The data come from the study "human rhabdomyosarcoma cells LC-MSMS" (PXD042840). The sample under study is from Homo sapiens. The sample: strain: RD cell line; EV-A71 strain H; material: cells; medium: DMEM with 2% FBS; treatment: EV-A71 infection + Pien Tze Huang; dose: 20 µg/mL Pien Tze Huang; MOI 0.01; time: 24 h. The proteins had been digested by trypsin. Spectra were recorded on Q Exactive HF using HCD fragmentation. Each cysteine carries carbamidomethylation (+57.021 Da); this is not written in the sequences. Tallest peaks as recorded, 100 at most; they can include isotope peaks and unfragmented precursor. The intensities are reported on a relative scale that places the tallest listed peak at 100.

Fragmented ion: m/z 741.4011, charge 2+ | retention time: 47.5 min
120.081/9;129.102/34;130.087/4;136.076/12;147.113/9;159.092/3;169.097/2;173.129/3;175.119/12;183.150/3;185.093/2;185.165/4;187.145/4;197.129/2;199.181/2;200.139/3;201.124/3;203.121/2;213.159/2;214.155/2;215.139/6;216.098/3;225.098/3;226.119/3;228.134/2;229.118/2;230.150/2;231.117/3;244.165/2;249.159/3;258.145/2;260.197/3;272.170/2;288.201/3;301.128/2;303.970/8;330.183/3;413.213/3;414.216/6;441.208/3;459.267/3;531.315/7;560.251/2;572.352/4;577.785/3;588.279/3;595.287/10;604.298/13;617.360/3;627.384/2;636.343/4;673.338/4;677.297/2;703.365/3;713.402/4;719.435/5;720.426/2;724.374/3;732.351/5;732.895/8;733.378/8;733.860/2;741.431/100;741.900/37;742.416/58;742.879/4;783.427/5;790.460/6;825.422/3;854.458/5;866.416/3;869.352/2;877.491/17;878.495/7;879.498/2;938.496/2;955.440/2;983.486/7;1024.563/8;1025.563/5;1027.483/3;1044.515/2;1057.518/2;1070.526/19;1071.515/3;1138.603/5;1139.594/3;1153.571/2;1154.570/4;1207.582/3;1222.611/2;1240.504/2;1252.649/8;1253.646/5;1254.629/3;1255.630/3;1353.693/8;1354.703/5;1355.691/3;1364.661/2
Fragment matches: y1 175.12, y4 459.27, y5 572.35, y7 790.46, y8 877.49, y9 1024.56, y10 1138.60, y11 1252.65, y12 1353.69, b2 230.15, b4-NH3 441.21, b5-NH3 588.28, imm. F 120.08, y8 isotope 878.50, y8 2nd isotope 879.50, y9 isotope 1025.56, y11 isotope 1253.65, y12 isotope 1354.70
Interpretation: KTNNFSAFLANVR, firm
Modified residues: none
Chemical formula: C66H104N20O19
Monoisotopic mass: 1480.7787 Da
Precursor error: +6.1 ppm
Bonds covered: 9 of 12
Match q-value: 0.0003
Protein's organism: Homo sapiens
Stretches of unproven order: A7-F8, A10-V12